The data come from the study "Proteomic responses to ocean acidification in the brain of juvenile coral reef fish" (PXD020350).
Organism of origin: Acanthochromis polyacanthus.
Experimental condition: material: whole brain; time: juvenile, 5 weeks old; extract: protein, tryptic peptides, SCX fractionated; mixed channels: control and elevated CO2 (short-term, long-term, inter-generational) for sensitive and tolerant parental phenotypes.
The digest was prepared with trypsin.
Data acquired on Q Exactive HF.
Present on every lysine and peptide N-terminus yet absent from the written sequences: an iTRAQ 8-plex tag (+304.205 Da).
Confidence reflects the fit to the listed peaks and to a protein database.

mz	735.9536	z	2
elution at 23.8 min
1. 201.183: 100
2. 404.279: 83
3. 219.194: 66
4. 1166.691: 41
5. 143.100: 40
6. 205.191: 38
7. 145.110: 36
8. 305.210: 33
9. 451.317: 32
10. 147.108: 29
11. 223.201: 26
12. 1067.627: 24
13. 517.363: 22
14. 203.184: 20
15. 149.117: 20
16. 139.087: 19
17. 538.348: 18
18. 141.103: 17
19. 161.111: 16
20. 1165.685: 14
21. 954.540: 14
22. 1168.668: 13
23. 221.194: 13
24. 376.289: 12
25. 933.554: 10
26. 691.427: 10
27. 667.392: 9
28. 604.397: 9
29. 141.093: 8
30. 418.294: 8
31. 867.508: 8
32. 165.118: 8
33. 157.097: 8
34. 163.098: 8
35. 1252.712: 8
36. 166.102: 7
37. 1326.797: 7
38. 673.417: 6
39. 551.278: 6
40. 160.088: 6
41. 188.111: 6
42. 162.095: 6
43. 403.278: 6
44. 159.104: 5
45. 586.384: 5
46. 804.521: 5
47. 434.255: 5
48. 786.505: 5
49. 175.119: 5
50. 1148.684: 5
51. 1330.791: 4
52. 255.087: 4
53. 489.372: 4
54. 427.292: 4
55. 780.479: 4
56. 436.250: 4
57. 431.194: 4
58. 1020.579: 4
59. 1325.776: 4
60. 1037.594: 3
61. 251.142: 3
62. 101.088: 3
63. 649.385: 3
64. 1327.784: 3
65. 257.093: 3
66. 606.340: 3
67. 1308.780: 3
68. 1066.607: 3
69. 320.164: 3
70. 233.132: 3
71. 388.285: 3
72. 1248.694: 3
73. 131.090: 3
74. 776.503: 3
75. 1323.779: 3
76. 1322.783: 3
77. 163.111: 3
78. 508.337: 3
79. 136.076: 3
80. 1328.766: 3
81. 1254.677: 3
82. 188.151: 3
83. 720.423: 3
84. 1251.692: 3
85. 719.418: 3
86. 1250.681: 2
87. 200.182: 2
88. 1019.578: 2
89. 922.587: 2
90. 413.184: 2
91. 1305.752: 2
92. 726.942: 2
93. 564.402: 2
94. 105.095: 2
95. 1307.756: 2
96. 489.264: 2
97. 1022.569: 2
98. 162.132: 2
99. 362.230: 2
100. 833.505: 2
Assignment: VLSSIESK
Estimated confidence: 99%
Chemical formula: C51[13C]14H115N15[15N]2O20
Calculated monoisotopic mass: 1469.8915 Da
Precursor mass error: +0.8 ppm
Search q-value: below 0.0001
Species: Acanthochromis polyacanthus
Precursor neutral mass: 1469.893 Da
Order taken from the database: none
Matched peaks: 404.279 [b1] | 305.210 [intact tag] | 451.317 [y1] | 1067.627 [y7] | 517.363 [b2] | 538.348 [y2] | 954.540 [y6] | 376.289 [a1] | 933.554 [b6] | 691.427 [b4] | 667.392 [y3] | 604.397 [b3] | 867.508 [y5] | 673.417 [b4-H2O] | 586.384 [b3-H2O] | 434.255 [y5²⁺] | 786.505 [b5-H2O] | 489.372 [a2] | 780.479 [y4] | 1020.579 [b7] | 649.385 [y3-H2O] | 726.942 [parent-H2O²⁺]